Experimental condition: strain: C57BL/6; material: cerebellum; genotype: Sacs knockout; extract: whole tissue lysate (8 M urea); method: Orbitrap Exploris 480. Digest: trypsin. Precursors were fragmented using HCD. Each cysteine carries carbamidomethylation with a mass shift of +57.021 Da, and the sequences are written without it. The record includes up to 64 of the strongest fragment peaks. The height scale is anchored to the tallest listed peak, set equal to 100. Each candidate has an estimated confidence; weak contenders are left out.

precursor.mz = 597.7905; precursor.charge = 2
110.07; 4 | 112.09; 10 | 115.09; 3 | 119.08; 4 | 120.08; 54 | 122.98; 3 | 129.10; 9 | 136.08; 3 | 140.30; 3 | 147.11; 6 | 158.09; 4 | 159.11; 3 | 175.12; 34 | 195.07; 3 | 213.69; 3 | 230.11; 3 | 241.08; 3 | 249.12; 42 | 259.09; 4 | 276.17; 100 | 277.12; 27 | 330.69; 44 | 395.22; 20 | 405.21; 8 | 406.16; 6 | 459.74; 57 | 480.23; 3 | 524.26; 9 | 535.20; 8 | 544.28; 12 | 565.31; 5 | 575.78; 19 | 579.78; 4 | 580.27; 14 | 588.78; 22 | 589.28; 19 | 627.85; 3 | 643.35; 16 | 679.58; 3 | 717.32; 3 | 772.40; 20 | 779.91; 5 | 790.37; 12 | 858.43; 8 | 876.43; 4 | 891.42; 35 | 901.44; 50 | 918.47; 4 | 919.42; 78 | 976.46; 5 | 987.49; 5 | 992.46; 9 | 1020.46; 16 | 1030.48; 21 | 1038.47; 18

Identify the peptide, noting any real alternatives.
#1 FEEEVRETR - very strong

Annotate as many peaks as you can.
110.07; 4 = ? | 112.09; 10 = Imm-R-NH3 | 115.09; 3 = ? | 119.08; 4 = ? | 120.08; 54 = Imm-F | 122.98; 3 = ? | 129.10; 9 = ? | 136.08; 3 = ? | 140.30; 3 = ? | 147.11; 6 = ? | 158.09; 4 = y1-NH3 | 159.11; 3 = ? | 175.12; 34 = y1 | 195.07; 3 = ? | 213.69; 3 = ? | 230.11; 3 = ? | 241.08; 3 = int(EE-H2O) | 249.12; 42 = a2 | 259.09; 4 = int(EE) | 276.17; 100 = y2 | 277.12; 27 = b2 | 330.69; 44 = y5^2+ | 395.22; 20 = y6^2+ | 405.21; 8 = y3 | 406.16; 6 = b3 | 459.74; 57 = y7^2+ | 480.23; 3 = ? | 524.26; 9 = y8^2+ | 535.20; 8 = b4 | 544.28; 12 = y4-NH3 | 565.31; 5 = ? | 575.78; 19 = ? | 579.78; 4 = ? | 580.27; 14 = ? | 588.78; 22 = prec-H2O^2+ | 589.28; 19 = prec-NH3^2+ | 627.85; 3 = ? | 643.35; 16 = y5-NH3 | 679.58; 3 = ? | 717.32; 3 = ? | 772.40; 20 = y6-NH3 | 779.91; 5 = ? | 790.37; 12 = b6 | 858.43; 8 = ? | 876.43; 4 = ? | 891.42; 35 = a7 | 901.44; 50 = y7-NH3 | 918.47; 4 = y7 | 919.42; 78 = b7 | 976.46; 5 = ? | 987.49; 5 = ? | 992.46; 9 = ? | 1020.46; 16 = b8 | 1030.48; 21 = y8-NH3 | 1038.47; 18 = ?